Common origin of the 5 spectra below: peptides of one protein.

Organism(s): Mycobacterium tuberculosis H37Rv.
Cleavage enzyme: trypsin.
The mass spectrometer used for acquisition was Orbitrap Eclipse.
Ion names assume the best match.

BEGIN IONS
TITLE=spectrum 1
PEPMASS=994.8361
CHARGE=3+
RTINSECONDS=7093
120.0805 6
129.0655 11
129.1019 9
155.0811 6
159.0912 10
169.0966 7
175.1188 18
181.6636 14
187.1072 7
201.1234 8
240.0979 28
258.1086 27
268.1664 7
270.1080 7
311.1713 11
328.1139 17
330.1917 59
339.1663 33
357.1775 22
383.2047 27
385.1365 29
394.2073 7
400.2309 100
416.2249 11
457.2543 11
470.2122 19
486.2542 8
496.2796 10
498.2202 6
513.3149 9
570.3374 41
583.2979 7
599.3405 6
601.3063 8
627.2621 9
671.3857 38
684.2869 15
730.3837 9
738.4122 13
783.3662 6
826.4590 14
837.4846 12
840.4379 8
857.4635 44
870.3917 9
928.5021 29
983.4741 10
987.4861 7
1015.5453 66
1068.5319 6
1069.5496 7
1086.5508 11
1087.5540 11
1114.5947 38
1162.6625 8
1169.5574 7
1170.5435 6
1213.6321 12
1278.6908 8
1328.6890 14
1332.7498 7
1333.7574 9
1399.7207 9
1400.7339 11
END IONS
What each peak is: y1 175.12; y4 400.23; y5 513.31; y6 570.34; y7 671.39; y8 857.46; y9 928.50; y10 1015.55; y11 1114.59; y13 1328.69; y14 1399.72; b2 258.11; b3 357.18; b5 601.31; b8 987.49; b9 1086.55; y4-NH3 383.20; b2-H2O 240.10; b3-H2O 339.17; b4-H2O 470.21; b5-H2O 583.30; b7-H2O 840.44; b9-H2O 1068.53; AG internal 129.07; GP internal 155.08; PA internal 169.10; VS internal 187.11; GIP internal 268.17; GPD internal 270.11; PDD internal 328.11; GPDD internal 385.14; KEEV internal 486.25; PDDIAD internal 627.26; imm W 159.09; b9 iso1 1087.55; y14 iso1 1400.73
Top candidate: EQVMLKEEVGPDDIADVVSAWTGIPAGR, probability 0.99

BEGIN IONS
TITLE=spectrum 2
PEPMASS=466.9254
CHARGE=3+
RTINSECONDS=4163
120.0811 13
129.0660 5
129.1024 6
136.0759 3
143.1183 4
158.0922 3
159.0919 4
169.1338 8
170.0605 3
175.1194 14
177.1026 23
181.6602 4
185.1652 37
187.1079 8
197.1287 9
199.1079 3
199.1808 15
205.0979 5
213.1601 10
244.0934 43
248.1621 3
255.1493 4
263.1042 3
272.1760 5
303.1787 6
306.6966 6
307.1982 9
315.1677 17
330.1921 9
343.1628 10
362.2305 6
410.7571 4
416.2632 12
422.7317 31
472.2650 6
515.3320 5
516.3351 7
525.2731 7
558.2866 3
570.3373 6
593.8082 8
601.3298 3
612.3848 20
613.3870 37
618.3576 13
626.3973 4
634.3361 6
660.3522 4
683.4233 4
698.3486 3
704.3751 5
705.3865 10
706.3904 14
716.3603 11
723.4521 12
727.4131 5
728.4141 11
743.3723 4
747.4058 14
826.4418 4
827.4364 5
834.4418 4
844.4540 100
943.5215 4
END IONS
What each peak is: y5 618.36; y6 747.41; y7 844.45; y7++ 422.73; y8 943.52; y8++ 472.27; y10++ 558.29; y11++ 593.81; b2 213.16; y1-H2O 129.10; y5-NH3 601.33; y7-H2O 826.44; y12-H2O++ 634.34; a2 185.17; AGD internal 244.09; VAGD internal 343.16; PESLRD internal 698.35
Top candidate: IVAGDVPESLRDK, probability 0.99

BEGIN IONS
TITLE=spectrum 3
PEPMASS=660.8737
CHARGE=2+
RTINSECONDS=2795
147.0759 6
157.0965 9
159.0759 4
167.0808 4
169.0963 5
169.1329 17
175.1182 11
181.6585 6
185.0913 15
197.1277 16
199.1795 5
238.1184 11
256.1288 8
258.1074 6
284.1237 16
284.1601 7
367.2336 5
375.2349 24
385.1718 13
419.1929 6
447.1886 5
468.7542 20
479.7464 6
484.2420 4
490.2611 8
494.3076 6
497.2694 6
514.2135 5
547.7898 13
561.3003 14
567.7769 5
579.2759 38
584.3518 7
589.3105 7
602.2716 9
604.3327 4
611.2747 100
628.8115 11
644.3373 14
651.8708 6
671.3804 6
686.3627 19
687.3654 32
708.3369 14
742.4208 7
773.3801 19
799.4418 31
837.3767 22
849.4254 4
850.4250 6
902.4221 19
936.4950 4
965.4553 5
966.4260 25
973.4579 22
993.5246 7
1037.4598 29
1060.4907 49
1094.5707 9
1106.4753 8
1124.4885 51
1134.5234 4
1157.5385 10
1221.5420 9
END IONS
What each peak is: y1 175.12; y5 584.35; y6 671.38; y7 742.42; y8 799.44; y9 936.50; y9++ 468.75; y10 993.52; y10++ 497.27; y11 1094.57; y11++ 547.79; y12++ 604.33; b4-H2O 367.23; a2 199.18; precursor-H2O++ 651.87
Top candidate: LLTGHGASPQALR, probability 0.99
Probably co-isolated: VPSAEEM(+15.99)ADSLR [z=2] - b2 197.13; b3 284.16; y3 375.23; b5 484.24; y4 490.26; y5 561.30; y6 708.34; y7 837.38; y8 966.43; y9 1037.46; y10 1124.49; y11 1221.54

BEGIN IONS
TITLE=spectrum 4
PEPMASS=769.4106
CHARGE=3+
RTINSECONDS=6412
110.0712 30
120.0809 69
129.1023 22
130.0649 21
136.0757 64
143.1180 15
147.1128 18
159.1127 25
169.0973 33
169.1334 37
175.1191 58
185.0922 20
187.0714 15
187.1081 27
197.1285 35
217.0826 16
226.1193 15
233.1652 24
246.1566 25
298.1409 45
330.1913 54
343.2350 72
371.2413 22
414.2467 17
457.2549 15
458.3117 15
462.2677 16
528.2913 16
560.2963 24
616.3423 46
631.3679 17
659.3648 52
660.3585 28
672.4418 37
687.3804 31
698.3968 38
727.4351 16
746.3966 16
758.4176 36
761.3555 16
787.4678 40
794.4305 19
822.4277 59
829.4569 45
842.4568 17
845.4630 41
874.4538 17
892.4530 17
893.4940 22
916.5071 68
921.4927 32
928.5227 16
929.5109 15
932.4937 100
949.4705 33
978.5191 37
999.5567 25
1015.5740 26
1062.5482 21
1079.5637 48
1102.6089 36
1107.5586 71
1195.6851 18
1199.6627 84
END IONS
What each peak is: y1 175.12; y4 458.31; y6 672.44; y7 787.47; y8 916.51; y9 1015.57; y10 1102.61; y11 1199.66; b4 560.30; b5 659.36; b5++ 330.19; b6 822.43; b7 921.49; b8 978.52; b9 1107.56; a5 631.37; a6 794.43; a7 893.49; a9 1079.56; imm F 120.08; imm Y 136.08
Top candidate: RFQQVYVGEPSVEDTIGILR, probability 0.99

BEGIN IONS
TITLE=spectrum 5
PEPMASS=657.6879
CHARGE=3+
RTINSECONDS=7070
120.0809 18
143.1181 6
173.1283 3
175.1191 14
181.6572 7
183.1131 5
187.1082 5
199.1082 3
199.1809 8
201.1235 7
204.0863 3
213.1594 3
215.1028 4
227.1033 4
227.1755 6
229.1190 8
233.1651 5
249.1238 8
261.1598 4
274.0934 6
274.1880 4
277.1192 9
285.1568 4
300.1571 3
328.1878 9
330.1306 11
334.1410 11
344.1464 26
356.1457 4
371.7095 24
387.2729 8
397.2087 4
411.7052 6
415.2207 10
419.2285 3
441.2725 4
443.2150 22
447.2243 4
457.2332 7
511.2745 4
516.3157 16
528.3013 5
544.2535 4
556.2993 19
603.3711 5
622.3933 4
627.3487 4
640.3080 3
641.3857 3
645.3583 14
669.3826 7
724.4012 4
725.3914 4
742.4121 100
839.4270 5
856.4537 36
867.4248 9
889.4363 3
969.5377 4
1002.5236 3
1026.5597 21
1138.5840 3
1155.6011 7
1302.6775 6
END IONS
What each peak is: y1 175.12; y2 274.19; y3 387.27; y4 516.32; y5 645.36; y6 742.41; y6++ 371.71; y7 856.45; y8 969.54; y9 1026.56; y10 1155.60; y11 1302.68; b2 229.12; b3 344.15; b4 443.22; b5 556.30; b6 669.38; b9 1002.52; y5-H2O 627.35; y6-H2O 724.40; y6-NH3 725.39; y7-NH3 839.43; y10-NH3 1138.58; a2 201.12; a4 415.22; a5 528.30; a6 641.39; DV-CO internal 187.11; PE-CO internal 199.11; LI-CO internal 199.18; VL internal 213.16; DV internal 215.10; PE internal 227.10; LI internal 227.18; IF-CO internal 233.17; FE-CO internal 249.12; IF internal 261.16; FE internal 277.12; GLN internal 285.16; EGL internal 300.16; DVL internal 328.19; DDV internal 330.13; FEG internal 334.14; PEE internal 356.15; DVLI internal 441.27; IFEG internal 447.22; imm F 120.08
Top candidate: LDDVLIFEGLNPEELVR, probability 0.99

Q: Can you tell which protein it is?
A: Chaperone protein ClpB (clpB, P9WPD1).

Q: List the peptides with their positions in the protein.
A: LLTGHGASPQALR (125-137), IVAGDVPESLRDK (223-235), RFQQVYVGEPSVEDTIGILR (333-352), EQVMLKEEVGPDDIADVVSAWTGIPAGR (525-552), LDDVLIFEGLNPEELVR (747-763).

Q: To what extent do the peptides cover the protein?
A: Of the 848 residues in the protein, the peptides cover 91, or 11%.